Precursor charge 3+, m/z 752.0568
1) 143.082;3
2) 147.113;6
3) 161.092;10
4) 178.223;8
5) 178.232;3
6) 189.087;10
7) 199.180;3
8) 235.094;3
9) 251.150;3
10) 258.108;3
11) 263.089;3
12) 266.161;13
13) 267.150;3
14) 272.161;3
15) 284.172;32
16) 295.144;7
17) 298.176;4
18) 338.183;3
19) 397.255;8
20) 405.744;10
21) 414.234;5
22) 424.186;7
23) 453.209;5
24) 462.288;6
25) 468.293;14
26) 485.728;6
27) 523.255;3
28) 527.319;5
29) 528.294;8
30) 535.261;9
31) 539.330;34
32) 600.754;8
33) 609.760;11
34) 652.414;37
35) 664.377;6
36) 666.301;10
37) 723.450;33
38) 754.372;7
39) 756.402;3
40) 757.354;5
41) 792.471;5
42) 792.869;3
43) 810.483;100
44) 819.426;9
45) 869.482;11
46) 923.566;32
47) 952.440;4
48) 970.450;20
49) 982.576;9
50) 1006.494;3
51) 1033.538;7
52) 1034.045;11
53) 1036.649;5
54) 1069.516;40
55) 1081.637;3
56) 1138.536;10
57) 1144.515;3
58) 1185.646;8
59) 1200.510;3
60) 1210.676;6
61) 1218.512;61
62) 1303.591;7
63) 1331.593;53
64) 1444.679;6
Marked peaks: y1 +K = 147.113, y2 +H = 284.172, y3 +L = 397.255, y4 +A = 468.293, y5 +A = 539.330, y6 +L = 652.414, y7 +A = 723.450, y8 +S = 810.483, y8(2+) = 405.744, y9 +L = 923.566, y9(2+) = 462.288, y10 +L = 1036.649, y11 +C[+45.9877] = 1185.646, y15(2+) = 819.426, y19(2+) = 1033.538, b2 +ST = 189.087, b7 = 754.372, b9 +SE = 970.450, b9(2+) = 485.728, b10 +V = 1069.516, b10(2+) = 535.261, b11 +C[+45.9877] = 1218.512, b11(2+) = 609.760, b12 +L = 1331.593, b12(2+) = 666.301, b13 +L = 1444.679, y2-18 = 266.161, y8-18 = 792.471, b3-18 = 258.108, b9-18 = 952.440, b11-18 = 1200.510, b11-18(2+) = 600.754, b14-18(2+) = 757.354, b15-18(2+) = 792.869, a2 = 161.092, internal-AA = 143.082, internal-C[+45.9877]L-28 = 235.094, internal-LH = 251.150, internal-C[+45.9877]L = 263.089, internal-LSA = 272.161, internal-VHSE = 453.209, y19(2+) isotope = 1034.045
Putative IDs:
1. STSELVHSEVC[+45.9877]LLSALAALHK, almost certain
Monoisotopic mass: 2253.1497 Da | Mass error: -0.5 ppm | Share of listed intensity explained: 85% | Bonds covered: 15 of 20 | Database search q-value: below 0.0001 | Species: Mus musculus | Order not shown by the fragments: S1-T2, S3-V6, S8-E9

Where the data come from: organism=Mus musculus. Sample conditions: strain: TSGFP trophoblast stem cell line; material: trophoblast stem cells; genotype: Tbl1x-3xFlag overexpression; treatment: PD0325901; dose: 3 µM; extract: anti-FLAG co-immunoprecipitation of nuclear extract, on-bead digest; method: Orbitrap Fusion Lumos. Protease: trypsin. The data were collected using HCD fragmentation.